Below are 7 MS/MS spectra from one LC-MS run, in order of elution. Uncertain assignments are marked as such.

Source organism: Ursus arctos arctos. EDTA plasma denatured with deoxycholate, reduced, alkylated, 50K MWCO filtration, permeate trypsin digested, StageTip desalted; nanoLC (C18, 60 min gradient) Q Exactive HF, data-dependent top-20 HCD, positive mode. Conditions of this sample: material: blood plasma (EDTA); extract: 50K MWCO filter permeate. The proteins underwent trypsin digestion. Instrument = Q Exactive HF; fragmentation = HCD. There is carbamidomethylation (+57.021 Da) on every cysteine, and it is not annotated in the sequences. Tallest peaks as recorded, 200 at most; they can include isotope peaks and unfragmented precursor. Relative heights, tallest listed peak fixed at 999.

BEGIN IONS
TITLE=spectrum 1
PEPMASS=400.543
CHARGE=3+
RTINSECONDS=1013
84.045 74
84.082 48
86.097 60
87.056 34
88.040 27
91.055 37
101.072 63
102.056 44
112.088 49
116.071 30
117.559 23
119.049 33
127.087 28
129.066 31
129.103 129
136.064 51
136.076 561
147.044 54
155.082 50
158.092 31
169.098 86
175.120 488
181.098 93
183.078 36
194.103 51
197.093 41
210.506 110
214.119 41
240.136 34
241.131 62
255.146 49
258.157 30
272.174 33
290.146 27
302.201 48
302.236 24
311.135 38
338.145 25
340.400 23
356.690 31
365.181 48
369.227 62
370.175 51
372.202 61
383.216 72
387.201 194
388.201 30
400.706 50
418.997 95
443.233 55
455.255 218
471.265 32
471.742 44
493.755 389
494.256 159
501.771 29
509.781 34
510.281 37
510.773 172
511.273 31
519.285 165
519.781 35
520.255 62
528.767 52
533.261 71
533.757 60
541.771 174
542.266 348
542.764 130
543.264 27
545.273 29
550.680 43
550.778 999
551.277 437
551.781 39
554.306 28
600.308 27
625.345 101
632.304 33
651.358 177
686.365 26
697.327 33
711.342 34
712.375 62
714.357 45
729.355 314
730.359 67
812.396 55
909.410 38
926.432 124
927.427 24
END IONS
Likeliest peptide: VNTRPSGTPDR (75%)
Identified fragments:
| m/z | ion |
|---|---|
| 87.056 | Imm-N |
| 88.040 | Imm-D |
| 112.088 | Imm-R-NH3 |
| 158.092 | y1-NH3 |
| 175.120 | y1 |
| 194.103 | y3++ |
| 197.093 | b2-NH3 |
| 214.119 | b2 |
| 258.157 | TR internal |
| 290.146 | y2 |
| 356.690 | b7++ |
| 365.181 | y7++ |
| 370.175 | y3-NH3 |
| 372.202 | NTR internal |
| 387.201 | y3 |
| 388.201 | y3 13C |
| 443.233 | y8++ |
| 471.265 | b4 |
| 493.755 | y9++ |
| 494.256 | y9++ 13C |
| 541.771 | y10-H2O++ |
| 542.266 | y10-NH3++ |
| 542.764 | y10-NH3++ 13C |
| 543.264 | y10-NH3++ 13C2 |
| 545.273 | y5 |
| 550.778 | y10++ |
| 551.277 | y10++ 13C |
| 551.781 | y10++ 13C2 |
| 600.308 | precursor++ |
| 632.304 | y6 |
| 711.342 | y7-H2O |
| 712.375 | b7 |
| 729.355 | y7 |
| 730.359 | y7 13C |

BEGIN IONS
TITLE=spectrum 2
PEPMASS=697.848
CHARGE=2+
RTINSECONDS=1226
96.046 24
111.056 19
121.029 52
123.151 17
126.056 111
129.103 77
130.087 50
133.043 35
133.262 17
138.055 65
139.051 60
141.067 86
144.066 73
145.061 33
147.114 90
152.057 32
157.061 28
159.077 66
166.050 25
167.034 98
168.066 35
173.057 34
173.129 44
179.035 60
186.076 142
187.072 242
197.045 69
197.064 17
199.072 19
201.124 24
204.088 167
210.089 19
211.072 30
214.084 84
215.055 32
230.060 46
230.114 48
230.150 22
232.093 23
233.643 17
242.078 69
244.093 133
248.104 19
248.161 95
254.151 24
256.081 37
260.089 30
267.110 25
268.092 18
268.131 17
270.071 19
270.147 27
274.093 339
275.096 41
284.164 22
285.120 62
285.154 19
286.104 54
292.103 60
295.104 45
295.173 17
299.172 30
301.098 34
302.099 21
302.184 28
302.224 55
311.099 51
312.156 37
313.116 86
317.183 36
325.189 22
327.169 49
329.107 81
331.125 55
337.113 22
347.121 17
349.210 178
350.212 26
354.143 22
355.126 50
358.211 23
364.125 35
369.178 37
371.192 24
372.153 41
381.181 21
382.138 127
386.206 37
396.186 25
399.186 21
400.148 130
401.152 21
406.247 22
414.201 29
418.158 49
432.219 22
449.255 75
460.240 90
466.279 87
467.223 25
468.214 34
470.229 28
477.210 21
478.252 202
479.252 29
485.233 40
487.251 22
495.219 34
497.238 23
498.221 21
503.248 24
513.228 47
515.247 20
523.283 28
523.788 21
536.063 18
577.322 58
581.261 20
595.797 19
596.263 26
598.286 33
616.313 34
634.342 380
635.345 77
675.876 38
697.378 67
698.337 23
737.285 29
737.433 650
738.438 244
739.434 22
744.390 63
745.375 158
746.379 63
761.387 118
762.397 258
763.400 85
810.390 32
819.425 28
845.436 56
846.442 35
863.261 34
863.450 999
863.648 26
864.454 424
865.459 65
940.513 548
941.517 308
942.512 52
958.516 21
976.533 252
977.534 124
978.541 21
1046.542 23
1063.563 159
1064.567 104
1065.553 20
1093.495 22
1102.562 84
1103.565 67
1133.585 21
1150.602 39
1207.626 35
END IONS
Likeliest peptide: ADGSSITQGVETTK via the M+1 peak (90%)
Identified fragments:
| m/z | ion |
|---|---|
| 129.103 | y1-H2O |
| 130.087 | y1-NH3 |
| 145.061 | GS internal |
| 147.114 | y1 |
| 159.077 | a2 |
| 173.057 | DG internal |
| 173.129 | SI-CO internal |
| 187.072 | b2 |
| 201.124 | SI internal |
| 214.084 | GSS-H2O internal |
| 230.114 | TQ internal |
| 230.150 | y2-H2O |
| 232.093 | GSS internal |
| 242.078 | DGS-H2O internal |
| 244.093 | b3 |
| 248.161 | y2 |
| 260.089 | DGS internal |
| 285.154 | QGV internal |
| 313.116 | b4-H2O |
| 331.125 | b4 |
| 347.121 | DGSS internal |
| 349.210 | y3 |
| 350.212 | y3 13C |
| 386.206 | TQGV internal |
| 400.148 | b5-H2O |
| 401.152 | b5-H2O 13C |
| 414.201 | QGVE internal |
| 418.158 | b5 |
| 460.240 | y4-H2O |
| 478.252 | y4 |
| 479.252 | y4 13C |
| 513.228 | b6-H2O |
| 523.283 | y10-H2O++ |
| 523.788 | y10-H2O++ 13C |
| 577.322 | y5 |
| 595.797 | y12-NH3++ |
| 634.342 | y6 |
| 635.345 | y6 13C |
| 744.390 | y7-H2O |
| 745.375 | y7-NH3 |
| 746.379 | y7-NH3 13C |
| 762.397 | y7 |
| 763.400 | y7 13C |
| 845.436 | y8-H2O |
| 846.442 | y8-H2O 13C |
| 863.450 | y8 |
| 864.454 | y8 13C |
| 865.459 | y8 13C2 |
| 958.516 | y9-H2O |
| 976.533 | y9 |
| 977.534 | y9 13C |
| 978.541 | y9 13C2 |
| 1046.542 | y10-NH3 |
| 1063.563 | y10 |
| 1064.567 | y10 13C |
| 1133.585 | y11-NH3 |
| 1150.602 | y11 |
| 1207.626 | y12 |

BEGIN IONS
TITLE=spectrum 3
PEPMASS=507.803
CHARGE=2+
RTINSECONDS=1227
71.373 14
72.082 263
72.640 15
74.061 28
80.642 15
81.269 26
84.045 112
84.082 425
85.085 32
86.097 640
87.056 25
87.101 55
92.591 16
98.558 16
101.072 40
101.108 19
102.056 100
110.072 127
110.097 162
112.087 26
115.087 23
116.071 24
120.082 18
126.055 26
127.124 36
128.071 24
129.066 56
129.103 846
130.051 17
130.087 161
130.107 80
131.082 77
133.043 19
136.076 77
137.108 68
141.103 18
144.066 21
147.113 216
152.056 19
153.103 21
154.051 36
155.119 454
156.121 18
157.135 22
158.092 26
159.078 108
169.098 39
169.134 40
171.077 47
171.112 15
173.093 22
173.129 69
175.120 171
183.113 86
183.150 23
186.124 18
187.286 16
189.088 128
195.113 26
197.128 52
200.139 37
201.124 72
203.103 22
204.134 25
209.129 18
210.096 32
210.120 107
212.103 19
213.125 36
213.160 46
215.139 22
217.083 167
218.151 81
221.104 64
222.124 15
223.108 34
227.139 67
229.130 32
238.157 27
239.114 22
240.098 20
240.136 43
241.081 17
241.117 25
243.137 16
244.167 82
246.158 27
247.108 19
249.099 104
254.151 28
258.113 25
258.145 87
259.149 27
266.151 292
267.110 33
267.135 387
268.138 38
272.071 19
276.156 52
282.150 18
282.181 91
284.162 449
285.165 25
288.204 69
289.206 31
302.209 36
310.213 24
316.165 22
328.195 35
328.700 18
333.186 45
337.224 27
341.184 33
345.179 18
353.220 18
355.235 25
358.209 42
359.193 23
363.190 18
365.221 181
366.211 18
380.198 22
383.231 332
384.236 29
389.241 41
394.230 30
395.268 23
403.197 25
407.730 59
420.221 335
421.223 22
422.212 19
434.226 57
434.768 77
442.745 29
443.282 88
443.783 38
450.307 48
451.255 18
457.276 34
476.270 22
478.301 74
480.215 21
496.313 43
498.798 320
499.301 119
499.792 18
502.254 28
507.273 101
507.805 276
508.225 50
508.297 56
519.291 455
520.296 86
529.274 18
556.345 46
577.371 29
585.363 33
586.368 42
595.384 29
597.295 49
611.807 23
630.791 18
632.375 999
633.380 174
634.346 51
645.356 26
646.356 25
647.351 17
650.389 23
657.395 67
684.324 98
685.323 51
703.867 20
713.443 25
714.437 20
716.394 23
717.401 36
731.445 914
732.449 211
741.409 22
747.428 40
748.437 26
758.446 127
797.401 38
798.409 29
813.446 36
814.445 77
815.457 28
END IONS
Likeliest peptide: (+26.02)-EKVLVSSAR (50%)
Identified fragments:
| m/z | ion |
|---|---|
| 72.082 | Imm-V |
| 84.045 | Imm-E-H2O |
| 84.082 | Imm-K-NH3 |
| 85.085 | Imm-K-NH3 13C |
| 86.097 | Imm-L/I |
| 87.101 | Imm-L/I 13C |
| 101.108 | Imm-K |
| 102.056 | Imm-E |
| 112.087 | Imm-R-NH3 |
| 128.071 | a1 |
| 131.082 | SA-CO internal |
| 158.092 | y1-NH3 |
| 159.078 | SA internal |
| 175.120 | y1 |
| 213.160 | VL internal |
| 229.130 | y2-NH3 |
| 246.158 | y2 |
| 266.151 | b2-H2O |
| 267.135 | b2-NH3 |
| 268.138 | b2-NH3 13C |
| 284.162 | b2 |
| 285.165 | b2 13C |
| 316.165 | y3-NH3 |
| 333.186 | y3 |
| 345.179 | VSSA internal |
| 355.235 | a3 |
| 365.221 | b3-H2O |
| 383.231 | b3 |
| 384.236 | b3 13C |
| 403.197 | y4-NH3 |
| 420.221 | y4 |
| 421.223 | y4 13C |
| 478.301 | b4-H2O |
| 496.313 | b4 |
| 498.798 | precursor-H2O++ |
| 499.301 | precursor-H2O++ 13C |
| 507.805 | precursor++ |
| 519.291 | y5 |
| 520.296 | y5 13C |
| 577.371 | b5-H2O |
| 595.384 | b5 |
| 632.375 | y6 |
| 633.380 | y6 13C |
| 731.445 | y7 |
| 732.449 | y7 13C |

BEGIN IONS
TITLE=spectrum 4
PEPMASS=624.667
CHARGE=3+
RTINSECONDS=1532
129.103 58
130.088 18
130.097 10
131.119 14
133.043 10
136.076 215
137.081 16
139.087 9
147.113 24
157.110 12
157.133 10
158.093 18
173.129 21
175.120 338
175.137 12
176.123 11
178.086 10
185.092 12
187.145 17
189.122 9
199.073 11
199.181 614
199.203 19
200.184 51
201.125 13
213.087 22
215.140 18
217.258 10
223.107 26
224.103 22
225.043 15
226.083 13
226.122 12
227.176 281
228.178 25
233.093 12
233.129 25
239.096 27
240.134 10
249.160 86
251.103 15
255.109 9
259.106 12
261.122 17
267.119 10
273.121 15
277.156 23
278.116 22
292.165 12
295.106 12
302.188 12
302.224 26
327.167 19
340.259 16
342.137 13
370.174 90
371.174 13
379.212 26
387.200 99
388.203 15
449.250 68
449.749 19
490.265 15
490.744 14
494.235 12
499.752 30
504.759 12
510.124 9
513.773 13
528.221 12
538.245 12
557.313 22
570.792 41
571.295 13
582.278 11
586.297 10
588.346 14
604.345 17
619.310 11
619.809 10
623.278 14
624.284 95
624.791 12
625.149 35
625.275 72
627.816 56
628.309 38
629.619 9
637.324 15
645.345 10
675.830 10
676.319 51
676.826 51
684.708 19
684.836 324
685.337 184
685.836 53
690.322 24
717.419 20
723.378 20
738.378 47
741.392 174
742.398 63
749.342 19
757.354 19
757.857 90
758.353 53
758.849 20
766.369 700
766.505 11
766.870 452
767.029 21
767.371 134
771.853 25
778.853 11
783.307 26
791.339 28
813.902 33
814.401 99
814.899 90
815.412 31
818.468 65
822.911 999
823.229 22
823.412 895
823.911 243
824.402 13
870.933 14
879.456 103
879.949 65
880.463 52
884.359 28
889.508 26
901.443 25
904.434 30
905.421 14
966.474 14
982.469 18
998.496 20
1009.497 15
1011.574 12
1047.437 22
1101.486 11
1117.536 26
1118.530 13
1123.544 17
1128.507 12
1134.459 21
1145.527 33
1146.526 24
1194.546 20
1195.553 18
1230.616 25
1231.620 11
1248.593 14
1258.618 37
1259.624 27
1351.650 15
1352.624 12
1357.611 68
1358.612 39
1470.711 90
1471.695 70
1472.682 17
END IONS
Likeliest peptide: unidentified

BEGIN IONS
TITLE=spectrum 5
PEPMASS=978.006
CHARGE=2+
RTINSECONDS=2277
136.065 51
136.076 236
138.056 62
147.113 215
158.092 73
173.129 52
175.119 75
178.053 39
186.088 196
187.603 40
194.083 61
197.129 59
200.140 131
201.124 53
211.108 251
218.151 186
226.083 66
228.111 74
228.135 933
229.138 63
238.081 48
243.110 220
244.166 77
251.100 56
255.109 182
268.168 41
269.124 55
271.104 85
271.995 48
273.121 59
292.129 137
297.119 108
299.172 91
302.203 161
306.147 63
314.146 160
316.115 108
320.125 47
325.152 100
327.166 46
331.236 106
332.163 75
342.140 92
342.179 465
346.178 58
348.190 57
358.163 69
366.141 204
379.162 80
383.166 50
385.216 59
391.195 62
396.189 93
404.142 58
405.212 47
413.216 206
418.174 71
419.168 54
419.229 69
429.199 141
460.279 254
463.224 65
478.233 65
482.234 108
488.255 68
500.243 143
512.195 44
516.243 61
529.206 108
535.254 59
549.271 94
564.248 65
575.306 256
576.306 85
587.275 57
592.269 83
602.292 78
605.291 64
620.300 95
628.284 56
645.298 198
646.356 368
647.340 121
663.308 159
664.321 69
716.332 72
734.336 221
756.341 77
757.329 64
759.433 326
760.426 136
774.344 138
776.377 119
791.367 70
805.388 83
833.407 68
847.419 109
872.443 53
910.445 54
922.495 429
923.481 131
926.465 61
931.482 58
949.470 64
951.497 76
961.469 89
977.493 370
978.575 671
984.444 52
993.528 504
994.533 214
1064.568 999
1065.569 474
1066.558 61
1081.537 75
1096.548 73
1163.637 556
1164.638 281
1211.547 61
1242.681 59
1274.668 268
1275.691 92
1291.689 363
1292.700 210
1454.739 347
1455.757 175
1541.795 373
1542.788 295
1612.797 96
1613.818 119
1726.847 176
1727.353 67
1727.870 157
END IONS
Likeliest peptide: RSGGSRAHLAVAGAANM(+15.99)SPK via the M+1 peak (75%)
Identified fragments:
| m/z | ion |
|---|---|
| 147.113 | y1 |
| 228.135 | VAG internal |
| 229.138 | VAG internal 13C |
| 244.166 | y2 |
| 299.172 | AVAG internal |
| 314.146 | GAAN internal |
| 478.233 | y4 |
| 488.255 | b10-H2O++ |
| 592.269 | y5 |
| 645.298 | y6-H2O |
| 646.356 | b14++ |
| 663.308 | y6 |
| 716.332 | y7-H2O |
| 734.336 | y7 |
| 774.344 | y8-NH3 |
| 791.367 | y8 |
| 847.419 | b18-NH3++ |
| 922.495 | b9 |
| 961.469 | y10 |
| 993.528 | b10 |
| 994.533 | b10 13C |
| 1163.637 | b12 |
| 1164.638 | b12 13C |
| 1274.668 | b14-NH3 |
| 1291.689 | b14 |
| 1292.700 | b14 13C |

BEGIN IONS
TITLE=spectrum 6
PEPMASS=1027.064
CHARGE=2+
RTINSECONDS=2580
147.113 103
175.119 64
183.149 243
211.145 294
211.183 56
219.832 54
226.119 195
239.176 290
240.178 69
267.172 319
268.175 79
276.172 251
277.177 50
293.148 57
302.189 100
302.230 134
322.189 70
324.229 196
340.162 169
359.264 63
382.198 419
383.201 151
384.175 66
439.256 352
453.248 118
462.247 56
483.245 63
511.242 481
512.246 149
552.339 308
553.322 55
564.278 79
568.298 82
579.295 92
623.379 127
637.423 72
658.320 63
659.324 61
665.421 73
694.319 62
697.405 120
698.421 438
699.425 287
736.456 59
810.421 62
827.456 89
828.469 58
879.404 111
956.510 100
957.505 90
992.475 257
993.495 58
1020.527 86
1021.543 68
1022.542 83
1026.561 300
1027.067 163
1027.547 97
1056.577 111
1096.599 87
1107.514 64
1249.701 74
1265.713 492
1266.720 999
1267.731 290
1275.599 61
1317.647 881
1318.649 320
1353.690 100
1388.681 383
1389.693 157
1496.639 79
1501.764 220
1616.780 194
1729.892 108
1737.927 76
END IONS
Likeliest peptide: LPILDIAPLDIGGADQEFR (90%)
Identified fragments:
| m/z | ion |
|---|---|
| 175.119 | y1 |
| 183.149 | a2 |
| 211.145 | b2 |
| 322.189 | y2 |
| 324.229 | b3 |
| 439.256 | PILD internal |
| 552.339 | b5 |
| 579.295 | y4 |
| 623.379 | PILDIA internal |
| 665.421 | b6 |
| 694.319 | y5 |
| 736.456 | b7 |
| 879.404 | y8 |
| 992.475 | y9 |
| 1107.514 | y10 |
| 1317.647 | y12 |
| 1318.649 | y12 13C |
| 1388.681 | y13 |
| 1389.693 | y13 13C |
| 1501.764 | y14 |
| 1616.780 | y15 |
| 1729.892 | y16 |

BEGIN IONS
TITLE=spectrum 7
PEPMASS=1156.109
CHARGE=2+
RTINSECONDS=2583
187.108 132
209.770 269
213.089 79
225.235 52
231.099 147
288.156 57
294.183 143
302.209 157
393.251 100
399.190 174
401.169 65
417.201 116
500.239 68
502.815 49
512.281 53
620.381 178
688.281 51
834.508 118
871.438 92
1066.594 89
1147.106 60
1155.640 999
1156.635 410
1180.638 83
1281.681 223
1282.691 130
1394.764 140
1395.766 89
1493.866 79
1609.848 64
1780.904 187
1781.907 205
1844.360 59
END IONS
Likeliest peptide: SVTELN(+0.98)GDVITNTMTLGGIVFK via the M+1 peak (85%)
Identified fragments:
| m/z | ion |
|---|---|
| 187.108 | b2 |
| 213.089 | TE-H2O internal |
| 231.099 | TE internal |
| 288.156 | b3 |
| 294.183 | y2 |
| 393.251 | y3 |
| 399.190 | b4-H2O |
| 401.169 | LN(+0.98)GD internal |
| 417.201 | b4 |
| 512.281 | b5-H2O |
| 620.381 | y6 |
| 834.508 | y8 |
| 1066.594 | y10 |
| 1147.106 | precursor-NH3++ |
| 1180.638 | y11 |
| 1281.681 | y12 |
| 1282.691 | y12 13C |
| 1394.764 | y13 |
| 1395.766 | y13 13C |
| 1493.866 | y14 |
| 1780.904 | y17 |
| 1781.907 | y17 13C |